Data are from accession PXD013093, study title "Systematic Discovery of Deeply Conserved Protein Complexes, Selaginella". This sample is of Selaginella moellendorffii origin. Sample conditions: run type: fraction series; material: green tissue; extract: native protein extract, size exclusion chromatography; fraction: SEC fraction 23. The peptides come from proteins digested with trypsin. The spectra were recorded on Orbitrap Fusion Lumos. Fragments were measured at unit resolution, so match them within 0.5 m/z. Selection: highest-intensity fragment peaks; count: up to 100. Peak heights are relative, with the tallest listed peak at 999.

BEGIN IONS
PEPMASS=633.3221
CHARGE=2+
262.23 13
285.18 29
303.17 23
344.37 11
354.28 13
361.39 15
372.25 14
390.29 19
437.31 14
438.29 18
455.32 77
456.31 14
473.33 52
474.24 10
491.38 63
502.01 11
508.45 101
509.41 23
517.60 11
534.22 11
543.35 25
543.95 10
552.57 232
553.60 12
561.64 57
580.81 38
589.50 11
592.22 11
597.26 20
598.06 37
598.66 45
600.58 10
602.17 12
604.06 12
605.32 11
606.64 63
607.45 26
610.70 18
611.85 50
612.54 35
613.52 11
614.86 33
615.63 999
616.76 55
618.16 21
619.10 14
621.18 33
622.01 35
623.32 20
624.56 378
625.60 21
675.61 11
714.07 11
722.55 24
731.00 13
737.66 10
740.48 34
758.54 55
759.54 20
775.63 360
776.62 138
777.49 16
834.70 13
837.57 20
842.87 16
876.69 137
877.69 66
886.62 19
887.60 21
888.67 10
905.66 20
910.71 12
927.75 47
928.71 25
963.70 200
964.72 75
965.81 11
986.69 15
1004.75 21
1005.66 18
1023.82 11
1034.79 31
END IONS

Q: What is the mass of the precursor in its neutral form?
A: 1264.630 Da, from (m/z − 1.00728) × 2.

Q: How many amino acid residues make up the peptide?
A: 13 residues in total.

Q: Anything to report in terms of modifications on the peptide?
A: No.

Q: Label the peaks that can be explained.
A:
508.45	y4
775.63	y7
876.69	y8
963.70	y9
1034.79	y10
561.64	y11++
303.17	b4
1004.75	b11
552.57	y11-H2O++
285.18	b4-H2O
473.33	b6-H2O
740.48	b9-H2O
887.60	b10-H2O
624.56	parent-H2O++
474.24	b6-H2O M+1
509.41	y4 M+1
776.62	y7 M+1
888.67	b10-H2O M+1
964.72	y9 M+1

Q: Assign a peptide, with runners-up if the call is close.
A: GSSASTPAVFVDK
Certainty: 0.99

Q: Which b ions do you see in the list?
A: b4 and b11.